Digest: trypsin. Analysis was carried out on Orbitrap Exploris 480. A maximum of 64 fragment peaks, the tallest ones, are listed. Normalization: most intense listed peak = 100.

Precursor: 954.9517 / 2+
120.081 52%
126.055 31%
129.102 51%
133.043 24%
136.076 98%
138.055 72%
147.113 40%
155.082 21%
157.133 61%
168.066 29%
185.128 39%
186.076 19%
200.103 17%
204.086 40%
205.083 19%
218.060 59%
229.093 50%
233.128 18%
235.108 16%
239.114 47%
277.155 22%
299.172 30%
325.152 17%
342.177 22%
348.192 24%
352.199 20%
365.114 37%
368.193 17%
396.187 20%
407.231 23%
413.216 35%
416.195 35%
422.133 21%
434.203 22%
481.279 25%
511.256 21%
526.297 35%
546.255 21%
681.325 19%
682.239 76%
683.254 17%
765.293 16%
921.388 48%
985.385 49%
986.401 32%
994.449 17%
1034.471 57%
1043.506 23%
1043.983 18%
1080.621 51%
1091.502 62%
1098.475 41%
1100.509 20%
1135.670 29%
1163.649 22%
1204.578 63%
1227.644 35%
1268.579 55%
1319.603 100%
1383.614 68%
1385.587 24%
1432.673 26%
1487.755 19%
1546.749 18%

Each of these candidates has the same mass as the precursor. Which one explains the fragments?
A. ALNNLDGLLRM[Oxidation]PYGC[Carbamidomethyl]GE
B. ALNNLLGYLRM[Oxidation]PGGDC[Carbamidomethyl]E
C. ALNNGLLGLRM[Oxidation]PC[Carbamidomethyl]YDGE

Option A, ALNNLDGLLRM[Oxidation]PYGC[Carbamidomethyl]GE.

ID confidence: almost certain
Peaks accounted for: {"205.08": "y2", "365.11": "y3", "422.13": "y4", "682.24": "y6", "985.39": "y8", "1098.48": "y9", "1268.58": "y11", "1383.61": "y12", "185.13": "b2", "299.17": "b3", "413.22": "b4", "526.30": "b5", "1080.62": "b10", "1227.64": "b11", "1487.76": "b13", "765.29": "y7-CH4SO", "921.39": "y8-CH4SO", "1034.47": "y9-CH4SO", "1204.58": "y11-CH4SO", "1319.60": "y12-CH4SO", "396.19": "b4-NH3", "681.33": "b7-NH3", "1163.65": "b11-CH4SO", "157.13": "a2", "342.18": "int(LNN)", "133.04": "C(cam) immonium", "136.08": "Y immonium"}